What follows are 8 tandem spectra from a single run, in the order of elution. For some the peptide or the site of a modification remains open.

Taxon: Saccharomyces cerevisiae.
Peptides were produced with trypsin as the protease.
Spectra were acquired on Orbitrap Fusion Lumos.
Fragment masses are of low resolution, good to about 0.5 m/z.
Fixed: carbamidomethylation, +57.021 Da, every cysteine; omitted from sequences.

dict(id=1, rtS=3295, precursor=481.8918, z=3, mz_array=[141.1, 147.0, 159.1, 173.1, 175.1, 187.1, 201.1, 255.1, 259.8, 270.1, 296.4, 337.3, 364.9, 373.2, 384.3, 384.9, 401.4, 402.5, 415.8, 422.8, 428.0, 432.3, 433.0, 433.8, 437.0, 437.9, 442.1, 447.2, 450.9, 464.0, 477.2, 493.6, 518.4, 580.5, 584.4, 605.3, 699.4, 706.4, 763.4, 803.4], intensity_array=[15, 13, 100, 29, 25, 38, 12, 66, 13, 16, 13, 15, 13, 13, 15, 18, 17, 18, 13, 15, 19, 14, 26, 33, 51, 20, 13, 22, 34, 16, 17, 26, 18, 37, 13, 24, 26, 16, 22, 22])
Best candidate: DASSLS(+79.97)PTSAGSRK (70%); alternatively DASS(+79.97)LSPTSAGSRK (15%); alternatively DAS(+79.97)SLSPTSAGSRK (10%)
From protein: Bromodomain-containing factor 1 (BDF1, P35817)
Precursor neutral mass: 1442.654 Da
Peak identities, assuming the first:
159.1: a2
437.0: y9-H3PO4++
187.1: b2
580.5: y12-H3PO4++
605.3: y6
803.4: y8
447.2: y4
518.4: y5
402.5: y8++
706.4: y7
147.0: y1
259.8: y5++

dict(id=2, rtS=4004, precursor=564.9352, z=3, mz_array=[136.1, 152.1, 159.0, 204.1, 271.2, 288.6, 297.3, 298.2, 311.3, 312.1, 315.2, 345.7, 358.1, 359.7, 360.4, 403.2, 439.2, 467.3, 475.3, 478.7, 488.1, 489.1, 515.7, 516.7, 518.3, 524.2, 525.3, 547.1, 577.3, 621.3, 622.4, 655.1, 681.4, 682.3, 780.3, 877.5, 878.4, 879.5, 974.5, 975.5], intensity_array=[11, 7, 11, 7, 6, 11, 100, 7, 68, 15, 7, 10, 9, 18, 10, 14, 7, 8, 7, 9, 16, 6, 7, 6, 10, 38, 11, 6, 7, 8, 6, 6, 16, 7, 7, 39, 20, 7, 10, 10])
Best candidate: NRSPS(+79.97)PPPVYDAQGK (70%); alternatively NRS(+79.97)PSPPPVYDAQGK (25%)
From protein: Branchpoint-bridging protein (MSL5, Q12186)
Precursor neutral mass: 1691.784 Da
Peak identities, assuming the first:
311.3: b6-H3PO4++
877.5: y8
524.2: b5-H3PO4
878.4: y8 iso1
359.7: b7-H3PO4++
488.1: y9++
681.4: y6
403.2: y4
136.1: Y immonium
525.3: b5-H3PO4 iso1
974.5: y9
360.4: b6++
518.3: y5
478.7: y9-H2O++
358.1: b3
621.3: b6-H3PO4
439.2: y8++
315.2: y3-NH3
780.3: y7
682.3: y6 iso1
204.1: y2
271.2: b2

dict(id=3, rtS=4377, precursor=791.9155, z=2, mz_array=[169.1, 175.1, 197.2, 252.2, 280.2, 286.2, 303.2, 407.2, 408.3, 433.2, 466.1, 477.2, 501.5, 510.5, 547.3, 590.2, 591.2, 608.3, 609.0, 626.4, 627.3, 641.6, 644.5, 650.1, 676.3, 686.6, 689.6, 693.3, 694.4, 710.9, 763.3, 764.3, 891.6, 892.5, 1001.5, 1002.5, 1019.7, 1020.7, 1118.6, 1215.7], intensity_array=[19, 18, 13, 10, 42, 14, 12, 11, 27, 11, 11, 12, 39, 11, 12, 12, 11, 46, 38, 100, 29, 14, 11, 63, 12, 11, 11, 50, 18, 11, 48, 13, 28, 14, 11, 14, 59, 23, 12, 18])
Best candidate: VST(+79.97)PVQQHPLLQR (75%); alternatively VS(+79.97)TPVQQHPLLQR (20%)
From protein: Protein SMY2 (SMY2, P32909)
Precursor neutral mass: 1581.816 Da
Peak identities, assuming the first:
626.4: y5
650.1: y11-H3PO4++
1019.7: y8
693.3: y12-H3PO4++
763.3: y6
608.3: y10++ or y5-H2O
627.3: y5 iso1
891.6: y7
1020.7: y8 iso1
169.1: b2-H2O
1215.7: y10
175.1: y1
892.5: y7 iso1
1002.5: y8-NH3
286.2: y2-NH3
764.3: y6 iso1
303.2: y2
1118.6: y9
466.1: b5-H3PO4
510.5: y8++

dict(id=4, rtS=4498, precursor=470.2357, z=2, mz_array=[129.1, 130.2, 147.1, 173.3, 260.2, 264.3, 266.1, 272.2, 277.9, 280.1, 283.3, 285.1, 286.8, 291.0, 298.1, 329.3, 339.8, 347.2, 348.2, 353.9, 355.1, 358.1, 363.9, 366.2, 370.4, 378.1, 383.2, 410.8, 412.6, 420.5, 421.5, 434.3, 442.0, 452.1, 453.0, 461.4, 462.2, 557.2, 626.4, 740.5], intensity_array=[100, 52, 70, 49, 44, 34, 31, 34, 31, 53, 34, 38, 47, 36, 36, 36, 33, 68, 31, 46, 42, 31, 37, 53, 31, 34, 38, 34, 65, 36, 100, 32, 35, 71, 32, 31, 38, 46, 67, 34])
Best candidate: T(+79.97)NSPISLK (55%); alternatively TNS(+79.97)PISLK (40%)
From protein: Mitosis inhibitor protein kinase SWE1 (SWE1, P32944)
Precursor neutral mass: 938.457 Da
Peak identities, assuming the first:
421.5: precursor-H3PO4++
129.1: y1-H2O
147.1: y1
347.2: y3
557.2: y5
260.2: y2
285.1: b3-H3PO4
461.4: precursor-H2O++

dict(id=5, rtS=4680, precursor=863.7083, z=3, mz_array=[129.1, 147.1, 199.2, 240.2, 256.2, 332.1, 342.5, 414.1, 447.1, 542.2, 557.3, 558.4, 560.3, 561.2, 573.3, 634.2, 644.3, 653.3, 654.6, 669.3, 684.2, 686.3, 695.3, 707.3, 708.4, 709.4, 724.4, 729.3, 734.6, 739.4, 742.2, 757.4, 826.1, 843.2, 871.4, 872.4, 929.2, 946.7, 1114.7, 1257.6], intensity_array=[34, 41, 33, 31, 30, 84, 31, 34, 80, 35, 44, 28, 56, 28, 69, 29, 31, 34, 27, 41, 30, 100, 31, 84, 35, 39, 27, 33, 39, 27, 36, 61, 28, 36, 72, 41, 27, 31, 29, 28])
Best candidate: RGQTNEANS(+79.97)DSDNEQGVFLDGQK (50%); alternatively RGQTNEANSDS(+79.97)DNEQGVFLDGQK (45%)
From protein: Putative lipase YDR444W (YDR444W, Q04093)
Precursor neutral mass: 2588.103 Da
Peak identities, assuming the first:
686.3: b6
332.1: y3
707.3: y6
447.1: y4
871.4: b8
757.4: b7
560.3: y5
557.3: b5
147.1: y1
669.3: b12-H2O++ or b6-NH3
872.4: b8 iso1
843.2: b16-H3PO4++
708.4: y6 iso1
129.1: a1
1257.6: b12-H3PO4
561.2: y5 iso1
739.4: b7-H2O

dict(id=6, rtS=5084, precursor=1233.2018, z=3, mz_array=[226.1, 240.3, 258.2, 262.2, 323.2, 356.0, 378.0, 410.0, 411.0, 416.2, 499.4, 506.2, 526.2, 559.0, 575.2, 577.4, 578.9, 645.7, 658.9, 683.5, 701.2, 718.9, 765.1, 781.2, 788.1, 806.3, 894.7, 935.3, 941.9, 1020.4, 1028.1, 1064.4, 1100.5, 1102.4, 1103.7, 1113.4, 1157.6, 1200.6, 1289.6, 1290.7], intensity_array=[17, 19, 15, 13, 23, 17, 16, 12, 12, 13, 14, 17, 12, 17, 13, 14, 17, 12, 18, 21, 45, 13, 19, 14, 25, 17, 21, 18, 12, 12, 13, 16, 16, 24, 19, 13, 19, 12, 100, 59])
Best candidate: ENSTEAS(+79.97)PSTDASAAPAATAPEGSQPQEEQTATTER (45%); alternatively ENS(+79.97)TEASPSTDASAAPAATAPEGSQPQEEQTATTER (10%); alternatively ENSTEASPSTDASAAPAAT(+79.97)APEGSQPQEEQTATTER (10%); alternatively ENST(+79.97)EASPSTDASAAPAATAPEGSQPQEEQTATTER (5%)
Precursor neutral mass: 3696.584 Da
Peak identities, assuming the first:
1289.6: y11
1290.7: y11 iso1
701.2: b7-H3PO4
935.3: y8
506.2: y4
806.3: y7
226.1: b2-H2O
1100.5: y21++
1064.4: y9
781.2: b7-H2O
1020.4: b22-H3PO4++
1200.6: precursor-H3PO4+++

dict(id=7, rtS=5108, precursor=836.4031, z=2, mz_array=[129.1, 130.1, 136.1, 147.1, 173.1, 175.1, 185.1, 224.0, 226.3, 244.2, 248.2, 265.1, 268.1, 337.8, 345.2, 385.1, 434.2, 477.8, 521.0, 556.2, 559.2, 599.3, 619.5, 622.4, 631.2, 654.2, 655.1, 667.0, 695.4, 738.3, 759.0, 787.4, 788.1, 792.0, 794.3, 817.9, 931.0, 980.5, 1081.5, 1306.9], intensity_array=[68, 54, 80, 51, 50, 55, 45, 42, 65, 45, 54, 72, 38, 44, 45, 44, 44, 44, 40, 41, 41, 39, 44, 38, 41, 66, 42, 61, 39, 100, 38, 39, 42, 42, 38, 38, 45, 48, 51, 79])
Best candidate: SPT(+79.97)PQTSTASLSSVTK (90%); alternatively S(+79.97)PTPQTSTASLSSVTK (10%)
Elemental formula: C66H115N18O30P
From protein: Polyphosphatidylinositol phosphatase INP53 (INP53, Q12271)
Precursor neutral mass: 1670.792 Da
Peak identities, assuming the first:
1306.9: y13
129.1: y1-H2O
248.2: y2
1081.5: y11
147.1: y1
980.5: y10
185.1: b2
434.2: y4
695.4: y14-H3PO4++
787.4: precursor-H3PO4++
268.1: b3-H3PO4

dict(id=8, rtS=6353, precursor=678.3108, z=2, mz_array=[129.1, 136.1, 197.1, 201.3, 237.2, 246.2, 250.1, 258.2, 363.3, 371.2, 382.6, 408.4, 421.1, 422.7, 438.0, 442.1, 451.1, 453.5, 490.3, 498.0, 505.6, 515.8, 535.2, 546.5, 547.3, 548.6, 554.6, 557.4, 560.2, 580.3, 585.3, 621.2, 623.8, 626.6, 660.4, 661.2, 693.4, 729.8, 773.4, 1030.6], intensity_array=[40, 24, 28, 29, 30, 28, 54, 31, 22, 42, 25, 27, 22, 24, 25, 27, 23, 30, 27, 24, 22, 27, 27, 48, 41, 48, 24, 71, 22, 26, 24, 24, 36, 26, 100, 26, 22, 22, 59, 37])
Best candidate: GST(+79.97)PCLIGDSIR (95%); alternatively GS(+79.97)TPCLIGDSIR (5%)
Elemental formula: C52H91N16O22PS
From protein: Uncharacterized protein YLR257W (YLR257W, Q06146)
Precursor neutral mass: 1354.607 Da
Peak identities, assuming the first:
660.4: y6
557.4: y10-H3PO4++
773.4: y7
547.3: y5
1030.6: y9
490.3: y4
515.8: y9++
661.2: y6 iso1